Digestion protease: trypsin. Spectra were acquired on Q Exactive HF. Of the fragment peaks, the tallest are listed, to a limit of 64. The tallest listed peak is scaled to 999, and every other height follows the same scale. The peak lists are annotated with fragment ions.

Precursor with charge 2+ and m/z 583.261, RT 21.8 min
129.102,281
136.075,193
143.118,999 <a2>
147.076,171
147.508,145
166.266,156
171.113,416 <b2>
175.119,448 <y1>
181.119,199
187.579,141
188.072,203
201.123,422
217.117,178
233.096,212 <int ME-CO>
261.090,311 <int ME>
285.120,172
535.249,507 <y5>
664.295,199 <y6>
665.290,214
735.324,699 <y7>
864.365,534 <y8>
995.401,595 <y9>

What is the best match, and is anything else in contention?
AVMEAESSADR
Confidence in the match: 99%

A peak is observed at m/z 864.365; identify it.
What appears at m/z 864.365 is y8, namely the last 8 residues (EAESSADR), charge 1+.

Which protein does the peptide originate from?
30S ribosomal protein S1 (L292_3245, S7WRL1, Acinetobacter junii), residues 172 to 182.

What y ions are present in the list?
y1, y5, y6, y7, y8 and y9.